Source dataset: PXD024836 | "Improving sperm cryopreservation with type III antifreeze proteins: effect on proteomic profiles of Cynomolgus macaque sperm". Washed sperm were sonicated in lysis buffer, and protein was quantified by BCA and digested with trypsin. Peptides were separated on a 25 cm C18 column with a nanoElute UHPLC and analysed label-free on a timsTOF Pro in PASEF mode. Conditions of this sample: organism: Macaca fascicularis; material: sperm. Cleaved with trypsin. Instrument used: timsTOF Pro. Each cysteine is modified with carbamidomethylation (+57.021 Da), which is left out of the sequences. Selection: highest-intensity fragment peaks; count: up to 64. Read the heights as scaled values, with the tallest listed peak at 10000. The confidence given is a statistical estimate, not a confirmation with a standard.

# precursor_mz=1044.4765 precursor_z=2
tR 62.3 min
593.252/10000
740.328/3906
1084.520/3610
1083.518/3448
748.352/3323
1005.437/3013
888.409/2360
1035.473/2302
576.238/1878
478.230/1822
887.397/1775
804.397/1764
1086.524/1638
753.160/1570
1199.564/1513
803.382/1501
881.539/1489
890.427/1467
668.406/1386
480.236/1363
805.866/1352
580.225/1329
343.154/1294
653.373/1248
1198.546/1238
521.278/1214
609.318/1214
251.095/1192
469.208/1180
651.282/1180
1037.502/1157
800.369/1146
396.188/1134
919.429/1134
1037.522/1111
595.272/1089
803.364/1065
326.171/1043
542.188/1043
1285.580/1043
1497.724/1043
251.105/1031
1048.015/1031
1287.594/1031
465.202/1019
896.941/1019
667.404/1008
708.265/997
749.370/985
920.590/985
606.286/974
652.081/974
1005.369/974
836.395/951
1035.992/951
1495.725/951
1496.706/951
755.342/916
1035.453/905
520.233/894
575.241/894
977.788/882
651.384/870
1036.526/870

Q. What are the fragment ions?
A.
b2: 251.11
y4: 465.20
b4: 478.23
b5-H2O: 575.24
b5-NH3: 576.24
b5: 593.25
int. PISDPV: 609.32
y6: 740.33
y13^2: 748.35
b7: 803.38
y14^2: 805.87
y7: 887.40
b8: 890.43
y16^2: 919.43
b9: 1005.44
p-H2O^2: 1035.47
p-NH3^2: 1035.99
y9: 1083.52
y9+i: 1084.52
y10: 1198.55
y11: 1285.58
b13: 1495.73

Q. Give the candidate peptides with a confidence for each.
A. SYLNDPISDPVFFQSCAK (prob. 99%)

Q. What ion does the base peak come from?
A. m/z 593.252 is identified as b5, representing the first 5 residues (SYLND), charge 1+.

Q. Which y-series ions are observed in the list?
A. y4, y6, y7, y9, y10, y11, y13, y14 and y16.

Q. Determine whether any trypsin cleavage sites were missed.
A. Missed cleavages: none.